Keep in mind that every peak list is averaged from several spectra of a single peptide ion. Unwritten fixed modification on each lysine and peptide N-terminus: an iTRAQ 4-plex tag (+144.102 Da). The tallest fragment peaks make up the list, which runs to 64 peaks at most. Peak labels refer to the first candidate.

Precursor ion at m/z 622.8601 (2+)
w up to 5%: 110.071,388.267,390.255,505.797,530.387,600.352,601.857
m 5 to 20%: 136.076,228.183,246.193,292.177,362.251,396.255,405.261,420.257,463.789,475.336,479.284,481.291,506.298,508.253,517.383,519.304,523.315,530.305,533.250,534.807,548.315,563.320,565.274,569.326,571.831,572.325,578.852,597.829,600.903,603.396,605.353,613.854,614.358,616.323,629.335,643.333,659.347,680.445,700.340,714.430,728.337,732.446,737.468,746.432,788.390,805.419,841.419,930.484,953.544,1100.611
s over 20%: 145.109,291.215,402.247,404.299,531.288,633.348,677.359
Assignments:
- y1+, 291.22
- y2+, 404.30
- y3+, 517.38
- y4+, 680.45
- y5+, 737.47
- y7+, 953.54
- b1+, 292.18
- b3+, 508.25
- b4+, 565.27
- b5+, 728.34
- b6+, 841.42
- a5+, 700.34
- p-H2O++, 613.85
- imm Y, 136.08
- tag ion, 145.11
- p-H2O++ isotope, 614.36
Likeliest peptide: FSEGYILK - secure, 99%
Modifications: only the fixed ones | Chemical formula: C54[13C]6H93N11[15N]2O15 | Theoretical neutral mass: 1243.7056 Da | Matched intensity: 41% | Backbone bonds with an ion: 6 of 7 | Order not shown by the fragments: S2-E3

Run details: The sample comes from Plasmodium falciparum. Precursor fragmentation: HCD.